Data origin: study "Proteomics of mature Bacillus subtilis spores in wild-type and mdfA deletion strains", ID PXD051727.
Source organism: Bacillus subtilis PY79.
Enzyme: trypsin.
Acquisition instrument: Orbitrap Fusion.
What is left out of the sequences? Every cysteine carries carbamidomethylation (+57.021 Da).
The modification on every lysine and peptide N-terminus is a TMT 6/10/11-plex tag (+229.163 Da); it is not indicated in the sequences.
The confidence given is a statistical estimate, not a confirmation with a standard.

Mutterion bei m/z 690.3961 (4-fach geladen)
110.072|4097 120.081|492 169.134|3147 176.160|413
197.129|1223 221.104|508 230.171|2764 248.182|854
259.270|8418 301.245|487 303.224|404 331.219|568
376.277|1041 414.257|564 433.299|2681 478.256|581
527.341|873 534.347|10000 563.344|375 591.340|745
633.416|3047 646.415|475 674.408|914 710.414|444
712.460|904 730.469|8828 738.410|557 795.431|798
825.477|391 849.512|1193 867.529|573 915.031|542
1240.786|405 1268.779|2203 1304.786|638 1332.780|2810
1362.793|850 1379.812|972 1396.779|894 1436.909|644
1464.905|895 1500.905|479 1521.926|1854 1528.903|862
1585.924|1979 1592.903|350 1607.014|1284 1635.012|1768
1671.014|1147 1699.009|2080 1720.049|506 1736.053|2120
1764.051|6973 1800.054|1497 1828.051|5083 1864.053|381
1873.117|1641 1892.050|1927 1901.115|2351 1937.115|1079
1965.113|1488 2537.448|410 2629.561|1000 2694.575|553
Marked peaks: 534.347: y3, 730.469: y5, 1828.051: b13-CH4SO, 110.072: immonium H, 633.416: y4, 1332.780: b8-CH4SO, 230.171: tag ion, 433.299: y2, 1699.009: b12-CH4SO, 1585.924: b11-CH4SO, 1892.050: b13, 1965.113: b14-CH4SO, 849.512: y6-H2O, 376.277: y1, 674.408: b4-CH4SO, 712.460: y5-H2O, 1396.779: b8, 527.341: b3-CH4SO, 1528.903: b10-CH4SO, 1362.793: y11, 795.431: b5, 591.340: b3, 478.256: b2, 867.529: y6, 331.219: b1, 414.257: b2-CH4SO, 738.410: b4, 1720.049: y12, 120.081: immonium F, 710.414: a4, 303.224: a1, 1864.053: a13, 563.344: a3, 1592.903: b10
Top candidate: TM(ox)LFGPM(ox)KPVGLEHPVTGK
Certainty: very strong, 99%
Alternative assignments: none close
Modifications: oxidation on M2 and oxidation on M7 | Intensity explained: 57% | From protein: Methylenetetrahydrofolate--tRNA-(uracil-5-)-methyltransferase TrmFO (trmFO, P39815) | Stretches of unproven order: P6-M7, P9-V10, G11-E13